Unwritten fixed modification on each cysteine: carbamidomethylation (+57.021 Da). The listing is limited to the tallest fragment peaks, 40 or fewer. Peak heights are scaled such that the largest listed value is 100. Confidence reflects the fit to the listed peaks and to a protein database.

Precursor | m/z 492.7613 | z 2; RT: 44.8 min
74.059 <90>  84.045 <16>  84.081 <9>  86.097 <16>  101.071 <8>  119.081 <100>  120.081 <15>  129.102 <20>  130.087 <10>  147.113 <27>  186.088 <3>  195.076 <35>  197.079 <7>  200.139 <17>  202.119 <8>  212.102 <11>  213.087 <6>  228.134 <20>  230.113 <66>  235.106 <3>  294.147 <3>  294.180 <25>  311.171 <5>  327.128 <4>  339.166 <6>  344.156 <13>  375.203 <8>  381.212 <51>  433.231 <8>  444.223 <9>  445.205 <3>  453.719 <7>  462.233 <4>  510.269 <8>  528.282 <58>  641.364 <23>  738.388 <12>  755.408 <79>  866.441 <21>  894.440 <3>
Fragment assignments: 147.113 y1, 294.180 y2, 381.212 y3, 528.282 y4, 641.364 y5, 755.408 y6, 230.113 b2, 344.156 b3, 129.102 y1-H2O, 130.087 y1-NH3, 510.269 y4-H2O, 866.441 y7-NH3, 433.231 y7-H2O++, 212.102 b2-H2O, 213.087 b2-NH3, 327.128 b3-NH3, 74.059 a1, 202.119 a2, 200.139 internal NI-CO, 228.134 internal NI, 235.106 internal FS, 375.203 internal NIF, 462.233 internal NIFS, 84.045 immonium Q-NH3, 84.081 immonium K-NH3, 86.097 immonium L/I, 101.071 immonium Q, 120.081 immonium F
Possible peptides:
1. TQNIFSFK - firm, 99%
PTMs: none
Monoisotopic mass: 983.5076 Da
Cleavages seen: 6 of 7
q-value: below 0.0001
Source protein: Phenylalanine--tRNA ligase alpha subunit (SMACR_09396, A0A8S8ZH54)
Species: Sordaria macrospora
Order taken from the database: T1-Q2

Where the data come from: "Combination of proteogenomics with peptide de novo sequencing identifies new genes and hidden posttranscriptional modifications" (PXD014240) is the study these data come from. Material from Sordaria macrospora was analysed. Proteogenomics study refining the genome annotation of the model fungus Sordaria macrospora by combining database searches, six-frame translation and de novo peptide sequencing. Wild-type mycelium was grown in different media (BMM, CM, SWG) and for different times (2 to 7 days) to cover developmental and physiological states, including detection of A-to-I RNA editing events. Sample conditions: strain: R19027 (wild type); genotype: wild type; genome: PRJNA391581; material: mycelium; time: 7 days; medium: BMM liquid medium; method: trypsin digestion, pH 8. The proteins underwent trypsin digestion.